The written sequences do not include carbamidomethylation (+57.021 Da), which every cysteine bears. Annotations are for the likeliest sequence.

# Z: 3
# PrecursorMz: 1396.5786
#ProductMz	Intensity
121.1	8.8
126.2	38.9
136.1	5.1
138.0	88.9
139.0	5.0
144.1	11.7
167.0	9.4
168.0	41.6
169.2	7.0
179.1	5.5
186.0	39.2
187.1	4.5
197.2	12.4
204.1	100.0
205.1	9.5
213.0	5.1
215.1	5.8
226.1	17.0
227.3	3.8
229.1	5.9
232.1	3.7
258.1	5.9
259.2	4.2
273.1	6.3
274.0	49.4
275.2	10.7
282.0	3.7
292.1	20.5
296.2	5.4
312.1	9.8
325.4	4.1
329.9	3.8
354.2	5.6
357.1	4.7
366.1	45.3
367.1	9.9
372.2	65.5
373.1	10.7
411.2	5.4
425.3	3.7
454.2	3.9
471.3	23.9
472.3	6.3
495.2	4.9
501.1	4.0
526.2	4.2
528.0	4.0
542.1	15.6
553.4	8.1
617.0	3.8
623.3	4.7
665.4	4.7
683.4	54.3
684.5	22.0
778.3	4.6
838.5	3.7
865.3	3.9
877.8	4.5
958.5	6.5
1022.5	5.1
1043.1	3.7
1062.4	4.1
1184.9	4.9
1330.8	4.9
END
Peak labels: nothing assigned
Call: unidentified
Precursor neutral mass: 4186.714 Da

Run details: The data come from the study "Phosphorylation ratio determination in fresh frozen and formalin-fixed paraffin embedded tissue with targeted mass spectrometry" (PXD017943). Organism(s): Homo sapiens. Recorded for this sample: material: fresh frozen brain tissue; clinical group: normal brain. Analysis was carried out on Orbitrap Fusion Lumos. Fragments were measured at unit resolution, so match them within 0.5 m/z.